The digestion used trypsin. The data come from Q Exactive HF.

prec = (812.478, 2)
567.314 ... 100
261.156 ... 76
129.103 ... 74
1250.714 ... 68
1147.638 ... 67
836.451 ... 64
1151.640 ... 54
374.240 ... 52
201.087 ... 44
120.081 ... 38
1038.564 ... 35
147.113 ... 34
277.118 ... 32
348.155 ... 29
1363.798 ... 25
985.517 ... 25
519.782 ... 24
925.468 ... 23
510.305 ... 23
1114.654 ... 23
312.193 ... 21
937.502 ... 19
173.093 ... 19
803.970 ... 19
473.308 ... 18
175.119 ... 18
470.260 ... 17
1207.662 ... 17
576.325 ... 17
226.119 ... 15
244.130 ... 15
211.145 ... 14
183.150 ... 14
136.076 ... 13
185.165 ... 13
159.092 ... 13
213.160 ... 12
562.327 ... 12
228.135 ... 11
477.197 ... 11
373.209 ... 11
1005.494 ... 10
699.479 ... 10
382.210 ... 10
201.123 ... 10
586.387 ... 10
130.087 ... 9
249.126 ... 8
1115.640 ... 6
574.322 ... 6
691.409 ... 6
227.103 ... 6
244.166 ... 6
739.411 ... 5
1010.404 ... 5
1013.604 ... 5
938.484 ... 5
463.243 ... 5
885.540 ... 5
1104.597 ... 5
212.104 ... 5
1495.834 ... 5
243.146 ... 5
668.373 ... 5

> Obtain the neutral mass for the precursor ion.
Mass (neutral) 1622.941 Da, computed as (m/z − 1.00728) × 2.

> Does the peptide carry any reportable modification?
Negative.

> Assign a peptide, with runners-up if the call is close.
KGGPGITQADLLVINK
Probability correct: 99%

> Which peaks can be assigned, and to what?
{"y1-H2O": 129.103, "y1-NH3": 130.087, "y1": 147.113, "internal LV-CO": 185.165, "internal GGP": 212.104, "internal LV": 213.160, "b3-NH3": 226.119, "internal IN": 228.135, "b3": 243.146, "y2-NH3": 244.130, "y2": 261.156, "y3": 374.240, "b10++": 463.243, "y4": 473.308, "b6": 510.305, "b11++": 519.782, "b12-H2O++": 567.314, "b12++": 576.325, "y5": 586.387, "y13++": 691.409, "y6": 699.479, "b8": 739.411, "parent-NH3++": 803.970, "y8": 885.540, "b10": 925.468, "y9": 1013.604, "b11": 1038.564, "y10": 1114.654, "b12": 1151.640, "b13": 1250.714, "b14": 1363.798, "y15": 1495.834}